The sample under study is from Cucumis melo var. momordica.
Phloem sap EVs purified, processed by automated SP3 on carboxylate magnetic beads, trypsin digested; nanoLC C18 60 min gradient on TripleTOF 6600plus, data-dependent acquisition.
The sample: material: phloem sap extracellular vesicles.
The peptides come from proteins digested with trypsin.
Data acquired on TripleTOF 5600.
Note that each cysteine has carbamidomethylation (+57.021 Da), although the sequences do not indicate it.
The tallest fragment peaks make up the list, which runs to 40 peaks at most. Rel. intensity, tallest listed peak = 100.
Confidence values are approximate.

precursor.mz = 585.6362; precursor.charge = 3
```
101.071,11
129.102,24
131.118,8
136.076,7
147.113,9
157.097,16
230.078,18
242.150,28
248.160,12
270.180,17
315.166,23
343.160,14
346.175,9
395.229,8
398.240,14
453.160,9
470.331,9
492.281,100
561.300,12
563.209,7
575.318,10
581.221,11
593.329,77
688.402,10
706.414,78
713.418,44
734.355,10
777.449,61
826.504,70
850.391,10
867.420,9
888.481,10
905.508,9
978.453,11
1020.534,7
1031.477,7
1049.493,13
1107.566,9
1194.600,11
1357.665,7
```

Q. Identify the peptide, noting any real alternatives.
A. GVLQYSSDQALTPFTK, 99%

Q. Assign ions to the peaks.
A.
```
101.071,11 Imm-Q
129.102,24 a2
131.118,8 unknown
136.076,7 Imm-Y
147.113,9 y1
157.097,16 b2
230.078,18 unknown
242.150,28 internal LQ
248.160,12 y2
270.180,17 b3
315.166,23 unknown
343.160,14 unknown
346.175,9 internal TPF
395.229,8 y3
398.240,14 b4
453.160,9 internal YSSD
470.331,9 unknown
492.281,100 y4
561.300,12 b5
563.209,7 unknown
575.318,10 y5-H2O
581.221,11 unknown
593.329,77 y5
688.402,10 y6-H2O
706.414,78 y6
713.418,44 unknown
734.355,10 y13-H2O^2+
777.449,61 y7
826.504,70 unknown
850.391,10 b8
867.420,9 unknown
888.481,10 y8-NH3
905.508,9 y8
978.453,11 b9
1020.534,7 y9
1031.477,7 b10-H2O
1049.493,13 b10
1107.566,9 y10
1194.600,11 y11
1357.665,7 y12
```

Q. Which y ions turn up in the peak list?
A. y1, y2, y3, y4, y5, y6, y7, y8, y9, y10, y11 and y12.

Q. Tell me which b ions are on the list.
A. b2, b3, b4, b5, b8, b9 and b10.

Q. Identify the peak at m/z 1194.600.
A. That peak, m/z 1194.600, is y11: the last 11 residues (SSDQALTPFTK), charge 1+.

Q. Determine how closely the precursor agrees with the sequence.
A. Since the calculated m/z is 585.6368, the error works out to -1.1 ppm.